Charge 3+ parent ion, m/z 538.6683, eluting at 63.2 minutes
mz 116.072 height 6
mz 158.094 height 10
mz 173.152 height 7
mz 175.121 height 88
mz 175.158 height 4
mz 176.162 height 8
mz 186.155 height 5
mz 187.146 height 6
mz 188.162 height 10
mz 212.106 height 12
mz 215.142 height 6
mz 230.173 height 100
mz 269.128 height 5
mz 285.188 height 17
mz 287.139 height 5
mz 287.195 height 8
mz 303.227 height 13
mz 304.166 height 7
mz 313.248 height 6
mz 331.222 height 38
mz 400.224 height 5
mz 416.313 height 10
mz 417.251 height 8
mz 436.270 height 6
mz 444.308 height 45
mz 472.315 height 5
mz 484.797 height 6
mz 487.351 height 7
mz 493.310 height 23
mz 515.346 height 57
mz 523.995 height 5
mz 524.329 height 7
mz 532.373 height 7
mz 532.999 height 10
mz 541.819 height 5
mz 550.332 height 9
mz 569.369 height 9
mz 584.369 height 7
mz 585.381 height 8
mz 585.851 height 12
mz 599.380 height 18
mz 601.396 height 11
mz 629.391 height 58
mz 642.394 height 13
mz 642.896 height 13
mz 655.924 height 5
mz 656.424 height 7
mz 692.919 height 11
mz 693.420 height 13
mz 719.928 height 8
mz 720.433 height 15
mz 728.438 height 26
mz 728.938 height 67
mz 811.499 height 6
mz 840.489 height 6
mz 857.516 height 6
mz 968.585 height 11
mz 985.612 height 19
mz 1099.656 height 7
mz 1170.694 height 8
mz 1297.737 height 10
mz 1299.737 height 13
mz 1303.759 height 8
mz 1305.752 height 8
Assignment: [TMT6plex]-TLANPNK[TMT6plex]LER
Probability: 99%
Modifications: a TMT 6/10/11-plex tag on the N-terminus and a TMT 6/10/11-plex tag on K7 | Molecular formula: C65[13C]8H126N18[15N]2O20 | Monoisotopic mass: 1612.9666 Da | Explained intensity: 69% | Backbone bonds with an ion: 8 of 9 | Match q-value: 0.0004 | Source protein: Glycolate oxidase iron-sulfur subunit (Dhaf_4384, B8FVI7) | Protein positions: 109-118 | Protein's organism: Desulfitobacterium hafniense | Measured neutral mass: 1612.983 Da
Peak labels:
mz 116.072 height 6 label unassigned
mz 158.094 height 10 label y1-NH3
mz 173.152 height 7 label unassigned
mz 175.121 height 88 label y1
mz 175.158 height 4 label unassigned
mz 176.162 height 8 label unassigned
mz 186.155 height 5 label unassigned
mz 187.146 height 6 label unassigned
mz 188.162 height 10 label unassigned
mz 212.106 height 12 label int. NP
mz 215.142 height 6 label unassigned
mz 230.173 height 100 label tag ion
mz 269.128 height 5 label unassigned
mz 285.188 height 17 label unassigned
mz 287.139 height 5 label y2-NH3
mz 287.195 height 8 label unassigned
mz 303.227 height 13 label a1
mz 304.166 height 7 label y2
mz 313.248 height 6 label unassigned
mz 331.222 height 38 label b1
mz 400.224 height 5 label y3-NH3
mz 416.313 height 10 label a2
mz 417.251 height 8 label y3
mz 436.270 height 6 label y5-NH3++
mz 444.308 height 45 label b2
mz 472.315 height 5 label int. NK[TMT6plex]
mz 484.797 height 6 label y6-NH3++
mz 487.351 height 7 label a3
mz 493.310 height 23 label y6++
mz 515.346 height 57 label b3
mz 523.995 height 5 label unassigned
mz 524.329 height 7 label unassigned
mz 532.373 height 7 label unassigned
mz 532.999 height 10 label parent-NH3+++
mz 541.819 height 5 label y7-NH3++
mz 550.332 height 9 label y7++
mz 569.369 height 9 label int. PNK[TMT6plex]
mz 584.369 height 7 label unassigned
mz 585.381 height 8 label unassigned
mz 585.851 height 12 label y8++
mz 599.380 height 18 label b7++
mz 601.396 height 11 label a4
mz 629.391 height 58 label b4
mz 642.394 height 13 label y9++
mz 642.896 height 13 label y9++ isotope
mz 655.924 height 5 label b8++
mz 656.424 height 7 label b8++ isotope
mz 692.919 height 11 label unassigned
mz 693.420 height 13 label unassigned
mz 719.928 height 8 label unassigned
mz 720.433 height 15 label unassigned
mz 728.438 height 26 label unassigned
mz 728.938 height 67 label unassigned
mz 811.499 height 6 label int. PNK[TMT6plex]LE
mz 840.489 height 6 label b6
mz 857.516 height 6 label unassigned
mz 968.585 height 11 label y6-NH3
mz 985.612 height 19 label y6
mz 1099.656 height 7 label y7
mz 1170.694 height 8 label y8
mz 1297.737 height 10 label unassigned
mz 1299.737 height 13 label unassigned
mz 1303.759 height 8 label unassigned
mz 1305.752 height 8 label unassigned

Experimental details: Organism(s): Desulfitobacterium hafniense DCB-2. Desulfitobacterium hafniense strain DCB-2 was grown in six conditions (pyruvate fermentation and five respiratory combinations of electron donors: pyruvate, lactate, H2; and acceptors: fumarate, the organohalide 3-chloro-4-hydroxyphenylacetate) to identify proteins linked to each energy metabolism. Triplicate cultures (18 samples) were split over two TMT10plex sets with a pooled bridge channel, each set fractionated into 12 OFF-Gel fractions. Sample details: strain: DCB-2; material: cells; extract: OFF-Gel peptide fraction; fraction: 12. Proteolysis: trypsin. Instrument: Orbitrap Fusion Lumos, HCD.